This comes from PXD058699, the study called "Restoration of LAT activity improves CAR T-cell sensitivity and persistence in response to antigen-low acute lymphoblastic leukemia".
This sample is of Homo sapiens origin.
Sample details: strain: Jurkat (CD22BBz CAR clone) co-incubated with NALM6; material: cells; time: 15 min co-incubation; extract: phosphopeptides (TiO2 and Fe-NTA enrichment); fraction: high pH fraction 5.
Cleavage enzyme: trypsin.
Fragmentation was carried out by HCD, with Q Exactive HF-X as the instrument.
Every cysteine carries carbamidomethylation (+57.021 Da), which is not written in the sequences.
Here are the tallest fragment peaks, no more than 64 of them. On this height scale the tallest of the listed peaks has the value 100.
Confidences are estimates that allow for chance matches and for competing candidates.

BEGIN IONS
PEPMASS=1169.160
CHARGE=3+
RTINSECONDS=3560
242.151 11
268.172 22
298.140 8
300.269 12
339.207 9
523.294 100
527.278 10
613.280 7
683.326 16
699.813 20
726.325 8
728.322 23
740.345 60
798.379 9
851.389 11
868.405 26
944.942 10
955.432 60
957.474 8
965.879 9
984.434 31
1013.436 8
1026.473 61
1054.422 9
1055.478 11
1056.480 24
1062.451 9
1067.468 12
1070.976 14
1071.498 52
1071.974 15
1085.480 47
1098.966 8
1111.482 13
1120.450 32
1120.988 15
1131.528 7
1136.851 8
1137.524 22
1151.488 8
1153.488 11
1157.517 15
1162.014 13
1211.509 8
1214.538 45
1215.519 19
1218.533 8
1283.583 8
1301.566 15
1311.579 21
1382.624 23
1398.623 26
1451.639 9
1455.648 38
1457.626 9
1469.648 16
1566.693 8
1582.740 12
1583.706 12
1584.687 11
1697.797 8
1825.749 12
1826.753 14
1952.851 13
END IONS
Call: LQGTSSHSADTPEASLDS[Phospho]GEGPSGMASQGCPSASR[Label:13C(6)]
P(correct): 0.90
Other possibilities: LQGTSSHSADTPEAS[Phospho]LDSGEGPSGMASQGCPSASR[Label:13C(6)], probability 0.10
PTMs: phosphorylation on S18 and a heavy SILAC label on R35
Calculated monoisotopic mass: 3504.4502 Da
Matched intensity: 70%
Cleavages seen: 22 of 34
Source protein: Death domain-associated protein 6 (DAXX, Q9UER7)
Position in protein: 398-432
Species: Homo sapiens
Precursor neutral mass: 3504.458 Da
Order not fixed by the main ion series: L1-Q2, G3-S8, A9-D10, P12-E13, D17-G19, P31-S32, S34-R35
Peak assignments (best match): b2 = 242.151, y2 = 268.172, int. PEA = 298.140, y3 = 339.207, y5 = 523.294, int. PEASLD = 613.280, y6 = 683.326, y14++ = 699.813, b15-H2O++ = 726.325, y15++ = 728.322, y7 = 740.345, b8 = 798.379, b9-H2O = 851.389, y8 = 868.405, y9 = 955.432, b10 = 984.434, y21-H3PO4++ = 1013.436, y10 = 1026.473, b21++ = 1054.422, b11-H2O = 1067.468, b11 = 1085.480, y11 = 1157.517, y24-H3PO4++ = 1162.014, y12 = 1214.538, a13 = 1283.583, y13 = 1301.566, b13 = 1311.579, b14 = 1382.624, y14 = 1398.623, b15-H2O = 1451.639, y15 = 1455.648, b15 = 1469.648, y16-H2O = 1566.693, b16 = 1582.740, y16 = 1584.687, y19-H3PO4 = 1825.749, y19-H3PO4 isotope = 1826.753, b20-H3PO4 = 1952.851